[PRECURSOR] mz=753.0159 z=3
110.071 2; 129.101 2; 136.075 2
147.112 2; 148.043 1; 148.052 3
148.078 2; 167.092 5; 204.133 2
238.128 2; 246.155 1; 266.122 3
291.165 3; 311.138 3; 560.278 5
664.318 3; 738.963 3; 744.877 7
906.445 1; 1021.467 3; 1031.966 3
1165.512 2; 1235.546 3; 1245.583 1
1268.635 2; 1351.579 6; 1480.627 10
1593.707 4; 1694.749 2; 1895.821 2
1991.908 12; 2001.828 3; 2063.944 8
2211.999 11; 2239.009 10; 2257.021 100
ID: [+57.0215]-HAEQERDELADEITNSASGK (0.55); alternatively H[+57.0215]AEQERDELADEITNSASGK (0.35)
Taxon: Homo sapiens
What each peak is, assuming the first: 110.07 is Imm-H; 129.10 is y1-H2O; 147.11 is y1; 167.09 is a1; 204.13 is y2; 238.13 is a2; 266.12 is b2; 291.17 is y3; 664.32 is y7; 906.45 is y9; 1021.47 is y10; 1031.97 is y19++; 1165.51 is b9; 1351.58 is b11; 1480.63 is b12; 1593.71 is b13; 1694.75 is b14; 1895.82 is b16; 1991.91 is y18; 2257.02 is parent

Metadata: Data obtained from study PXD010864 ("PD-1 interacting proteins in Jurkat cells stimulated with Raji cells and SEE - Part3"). Sample from Homo sapiens. enzyme=trypsin. Recorded on Orbitrap Fusion Lumos. Peaks come from MaxQuant's processed lists, in which most multiply charged fragments are given as 1+.